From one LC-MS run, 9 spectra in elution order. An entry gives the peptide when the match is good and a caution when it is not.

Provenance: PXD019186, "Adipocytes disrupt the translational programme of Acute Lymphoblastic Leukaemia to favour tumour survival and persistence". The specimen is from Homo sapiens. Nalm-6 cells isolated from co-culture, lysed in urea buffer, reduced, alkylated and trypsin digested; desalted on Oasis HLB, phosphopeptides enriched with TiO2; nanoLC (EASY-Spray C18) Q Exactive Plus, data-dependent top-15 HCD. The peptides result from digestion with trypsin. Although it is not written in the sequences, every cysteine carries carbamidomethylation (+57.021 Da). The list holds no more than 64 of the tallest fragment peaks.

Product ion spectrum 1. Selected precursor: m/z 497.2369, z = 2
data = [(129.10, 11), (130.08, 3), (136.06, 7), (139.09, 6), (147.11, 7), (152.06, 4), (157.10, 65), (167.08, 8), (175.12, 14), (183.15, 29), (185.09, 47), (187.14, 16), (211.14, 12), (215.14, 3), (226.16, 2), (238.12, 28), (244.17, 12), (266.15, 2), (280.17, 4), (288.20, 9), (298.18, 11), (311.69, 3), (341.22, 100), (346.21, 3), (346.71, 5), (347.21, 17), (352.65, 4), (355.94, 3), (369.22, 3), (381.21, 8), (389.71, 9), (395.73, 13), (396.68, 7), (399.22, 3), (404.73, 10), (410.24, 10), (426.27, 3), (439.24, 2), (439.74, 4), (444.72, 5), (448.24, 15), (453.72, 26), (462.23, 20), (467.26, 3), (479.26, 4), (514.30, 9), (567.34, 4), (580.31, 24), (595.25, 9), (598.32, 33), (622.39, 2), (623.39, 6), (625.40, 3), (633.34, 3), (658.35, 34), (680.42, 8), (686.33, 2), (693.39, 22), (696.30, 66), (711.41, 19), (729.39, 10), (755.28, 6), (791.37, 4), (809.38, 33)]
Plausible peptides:
1. SPITSS[Phospho]PPK: 0.95
PTMs: phosphorylation on S6
Error: +1.3 ppm
Backbone bonds with an ion: 7 of 8
Stretches of unproven order: S5-S6
Assignments: y1 (147.11), y2 (244.17), y3 (341.22), y5 (595.25), y6 (696.30), y7 (809.38), y8^2 (453.72), b2 (185.09), b3 (298.18), b4 (399.22), y1-H2O (129.10), y1-NH3 (130.08), y2-H2O (226.16), y4-H3PO4 (410.24), y6-H3PO4 (598.32), y7-H3PO4 (711.41), y7-H2O (791.37), y7-NH3^2 (396.68), y8-H3PO4^2 (404.73), y8-H2O^2 (444.72), b2-H2O (167.08), b3-H2O (280.17), b4-H2O (381.21), a2 (157.10), PI-CO internal (183.15), IT-CO internal (187.14), PI internal (211.14), IT internal (215.14)

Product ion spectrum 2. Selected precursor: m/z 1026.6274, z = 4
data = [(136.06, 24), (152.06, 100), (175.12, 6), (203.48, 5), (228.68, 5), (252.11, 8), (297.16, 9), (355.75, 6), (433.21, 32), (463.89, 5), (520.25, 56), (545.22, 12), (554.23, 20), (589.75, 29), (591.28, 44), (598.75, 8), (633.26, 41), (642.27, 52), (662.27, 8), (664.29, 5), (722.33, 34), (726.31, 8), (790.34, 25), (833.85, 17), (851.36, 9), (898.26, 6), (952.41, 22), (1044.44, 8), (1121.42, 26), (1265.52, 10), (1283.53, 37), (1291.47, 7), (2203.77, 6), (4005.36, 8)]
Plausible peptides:
1. HNSDAHSTTSSASPAQSPCYSNQS[Phospho]DDGS[Phospho]DTEMASGSNR: 0.30
2. HNSDAHSTTSSASPAQSPCYS[Phospho]NQSDDGS[Phospho]DTEMASGSNR: 0.25
3. HNSDAHSTTSSASPAQSPCY[Phospho]SNQSDDGS[Phospho]DTEMASGSNR: 0.15
4. HNSDAHSTTSSASPAQS[Phospho]PCYSNQSDDGS[Phospho]DTEMASGSNR: 0.05
Assignments (best match): y1 (175.12), y4 (433.21), y5 (520.25), y6 (591.28), y7 (722.33), y8 (851.36), y9 (952.41), y12 (1291.47), b2 (252.11), b6 (662.27), b12^2 (598.75), b13 (1283.53), b13^2 (642.27), b15^2 (726.31), b16^2 (790.34), b17^2 (833.85), b11-H2O^2 (554.23), b12-H2O^2 (589.75), b13-H2O (1265.52), b13-H2O^2 (633.26), PAQ internal (297.16)

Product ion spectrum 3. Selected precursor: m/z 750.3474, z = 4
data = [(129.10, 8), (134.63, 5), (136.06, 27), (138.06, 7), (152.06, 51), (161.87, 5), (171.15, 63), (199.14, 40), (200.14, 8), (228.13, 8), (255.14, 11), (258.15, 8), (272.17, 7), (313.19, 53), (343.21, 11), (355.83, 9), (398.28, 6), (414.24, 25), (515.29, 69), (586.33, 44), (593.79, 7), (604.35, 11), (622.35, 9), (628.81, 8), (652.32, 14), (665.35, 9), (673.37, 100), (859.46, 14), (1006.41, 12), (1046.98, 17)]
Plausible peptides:
1. VVNITS[Phospho]PGHDASSRS[Phospho]PTTTASVSATAAPR: 0.25
2. VVNITS[Phospho]PGHDASSRSPTTT[Phospho]ASVSATAAPR: 0.05
3. VVNITS[Phospho]PGHDASS[Phospho]RSPTTTASVSATAAPR: 0.05
4. VVNITS[Phospho]PGHDAS[Phospho]SRSPTTTASVSATAAPR: 0.05
Assignments (best match): y2 (272.17), y3 (343.21), y4 (414.24), y5 (515.29), y5^2 (258.15), y6 (586.33), y7 (673.37), y9 (859.46), b2 (199.14), b3 (313.19), y2-NH3 (255.14), a2 (171.15), NI internal (228.13)

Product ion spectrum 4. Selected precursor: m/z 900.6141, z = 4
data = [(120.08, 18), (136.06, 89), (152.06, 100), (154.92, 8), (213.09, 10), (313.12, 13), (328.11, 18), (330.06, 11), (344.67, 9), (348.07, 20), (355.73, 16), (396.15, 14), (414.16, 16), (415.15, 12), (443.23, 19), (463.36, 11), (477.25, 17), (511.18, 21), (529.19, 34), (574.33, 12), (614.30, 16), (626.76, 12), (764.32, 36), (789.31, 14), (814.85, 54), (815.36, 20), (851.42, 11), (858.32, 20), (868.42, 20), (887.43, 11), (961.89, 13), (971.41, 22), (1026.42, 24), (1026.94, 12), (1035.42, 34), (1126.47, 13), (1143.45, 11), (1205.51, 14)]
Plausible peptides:
1. DPDSNPYSLLDNTES[Phospho]DQTADTDASESHHSTNR: 0.75
2. DPDSNPYSLLDNT[Phospho]ESDQTADTDASESHHSTNR: 0.05
Assignments (best match): y4 (477.25), y5 (614.30), y14^2 (764.32), y15^2 (814.85), b2 (213.09), b3 (328.11), b4 (415.15), b5 (529.19), b7 (789.31), y19-H3PO4^2 (1035.42), b5-H2O (511.18), b8-H2O (858.32), b9-H2O (971.41), PYSLL internal (574.33)

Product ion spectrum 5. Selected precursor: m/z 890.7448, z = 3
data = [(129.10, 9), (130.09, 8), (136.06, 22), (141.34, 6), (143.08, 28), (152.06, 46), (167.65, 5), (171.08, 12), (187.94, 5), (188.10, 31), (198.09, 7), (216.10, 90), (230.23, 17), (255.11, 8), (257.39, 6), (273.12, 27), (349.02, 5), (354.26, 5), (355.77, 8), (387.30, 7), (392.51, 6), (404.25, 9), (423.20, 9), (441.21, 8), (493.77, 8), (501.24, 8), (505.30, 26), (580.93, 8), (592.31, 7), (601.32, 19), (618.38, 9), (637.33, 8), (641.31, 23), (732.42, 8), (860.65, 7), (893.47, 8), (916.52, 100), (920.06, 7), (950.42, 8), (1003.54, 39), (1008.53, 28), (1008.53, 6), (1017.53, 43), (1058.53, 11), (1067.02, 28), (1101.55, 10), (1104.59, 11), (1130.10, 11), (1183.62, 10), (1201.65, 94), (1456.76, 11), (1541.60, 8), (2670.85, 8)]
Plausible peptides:
1. NTGVS[Phospho]PASRPS[Phospho]PGTPTSPSNLTSGLK: 0.90
2. NTGVS[Phospho]PAS[Phospho]RPSPGTPTSPSNLTSGLK: 0.05
PTMs: phosphorylation on S5 and phosphorylation on S11
Error: +1.0 ppm
Backbone bonds with an ion: 12 of 25
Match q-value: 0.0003
Stretches of unproven order: N1-T2, V4-R9, P10-S11, P12-T14, P18-S19, S23-K26
Assignments (best match): y4 (404.25), y5 (505.30), y6 (618.38), y7 (732.42), y9 (916.52), y10 (1003.54), y11 (1104.59), y12 (1201.65), y12^2 (601.32), y15 (1456.76), b2 (216.10), b3 (273.12), b9 (950.42), y1-H2O (129.10), y1-NH3 (130.09), y10-NH3^2 (493.77), y12-H2O (1183.62), y21-H3PO4^2 (1017.53), b2-H2O (198.09), b3-H2O (255.11), b5-H3PO4 (441.21), a2 (188.10)

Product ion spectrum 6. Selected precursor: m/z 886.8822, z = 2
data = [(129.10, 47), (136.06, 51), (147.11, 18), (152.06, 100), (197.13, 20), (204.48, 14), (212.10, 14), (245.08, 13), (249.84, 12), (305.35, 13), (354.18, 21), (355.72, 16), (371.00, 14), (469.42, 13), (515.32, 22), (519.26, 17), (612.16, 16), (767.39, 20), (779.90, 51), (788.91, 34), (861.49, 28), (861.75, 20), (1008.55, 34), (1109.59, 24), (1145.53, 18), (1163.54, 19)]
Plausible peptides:
1. S[Phospho]TVS[Phospho]ETFMSKPSIAK: 0.40
2. S[Phospho]T[Phospho]VSETFMSKPSIAK: 0.35
3. ST[Phospho]VS[Phospho]ETFMSKPSIAK: 0.10
Assignments (best match): y1 (147.11), y5 (515.32), y8 (861.49), y9 (1008.55), y10 (1109.59), y1-H2O (129.10)

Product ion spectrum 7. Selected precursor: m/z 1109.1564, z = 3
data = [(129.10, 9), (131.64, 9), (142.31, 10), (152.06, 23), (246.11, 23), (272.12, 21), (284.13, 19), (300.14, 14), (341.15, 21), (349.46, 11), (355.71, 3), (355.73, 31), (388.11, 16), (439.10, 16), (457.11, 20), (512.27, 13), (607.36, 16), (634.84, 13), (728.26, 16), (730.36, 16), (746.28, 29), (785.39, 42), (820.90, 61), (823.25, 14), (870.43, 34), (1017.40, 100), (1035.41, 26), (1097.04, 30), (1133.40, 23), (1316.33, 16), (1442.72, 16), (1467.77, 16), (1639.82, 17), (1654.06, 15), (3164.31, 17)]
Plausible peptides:
1. KYTELPHGAISEDQAVGPADIPCDSTGQTST[Phospho]: 0.25
2. KYTELPHGAISEDQAVGPADIPCDSTGQTS[Phospho]T: 0.15
3. KYTELPHGAISEDQAVGPADIPCDSTGQT[Phospho]ST: 0.10
4. KYTELPHGAISEDQAVGPADIPCDS[Phospho]TGQTST: 0.05
Assignments (best match): y3 (388.11), y10 (1133.40), b14^2 (785.39), b15^2 (820.90), b16^2 (870.43), b21^2 (1097.04), y10-H3PO4 (1035.41), STG internal (246.11), PAD internal (284.13), GPAD internal (341.15)

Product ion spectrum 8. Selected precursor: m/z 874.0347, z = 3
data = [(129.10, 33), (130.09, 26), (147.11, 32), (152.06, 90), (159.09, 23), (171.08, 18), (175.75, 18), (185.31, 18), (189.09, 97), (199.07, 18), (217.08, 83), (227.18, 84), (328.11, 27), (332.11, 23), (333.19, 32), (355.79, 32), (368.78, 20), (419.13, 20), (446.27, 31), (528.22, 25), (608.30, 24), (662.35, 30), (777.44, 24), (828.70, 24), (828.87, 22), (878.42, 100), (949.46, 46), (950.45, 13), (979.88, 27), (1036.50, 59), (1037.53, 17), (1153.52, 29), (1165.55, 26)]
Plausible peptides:
1. SEDSLLRNS[Phospho]DEEESASESELWK: 0.60
2. SEDS[Phospho]LLRNSDEEESASESELWK: 0.30
Assignments (best match): y1 (147.11), y2 (333.19), y3 (446.27), y5 (662.35), y7 (878.42), y8 (949.46), y9 (1036.50), y10 (1165.55), b2 (217.08), b3 (332.11), b17^2 (979.88), y1-H2O (129.10), y1-NH3 (130.09), y20-H3PO4^2 (1153.52), b2-H2O (199.07), a2 (189.09), LL internal (227.18), imm(W) (159.09)

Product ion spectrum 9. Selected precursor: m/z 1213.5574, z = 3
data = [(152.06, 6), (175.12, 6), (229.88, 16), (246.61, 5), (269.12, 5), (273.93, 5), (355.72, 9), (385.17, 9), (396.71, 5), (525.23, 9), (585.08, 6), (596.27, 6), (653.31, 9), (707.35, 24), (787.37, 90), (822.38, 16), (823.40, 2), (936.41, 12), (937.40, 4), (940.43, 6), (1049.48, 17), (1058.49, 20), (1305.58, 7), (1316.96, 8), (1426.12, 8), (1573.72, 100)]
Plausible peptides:
1. LAS[Phospho]PSGSTSSGLEVVAPEGTSAPGGGPGTLDDSATICR: 0.25
2. LASPSGSTSS[Phospho]GLEVVAPEGTSAPGGGPGTLDDSATICR: 0.05
3. LASPS[Phospho]GSTSSGLEVVAPEGTSAPGGGPGTLDDSATICR: 0.05
4. LASPSGS[Phospho]TSSGLEVVAPEGTSAPGGGPGTLDDSATICR: 0.05
Assignments (best match): y1 (175.12), y6 (707.35), y7 (822.38), y8 (937.40), y12^2 (653.31), y16 (1573.72), y16^2 (787.37), y22^2 (1058.49), y11-NH3^2 (596.27), y20-H2O^2 (936.41), y22-H2O^2 (1049.48), PGGG internal (269.12), PEGT internal (385.17)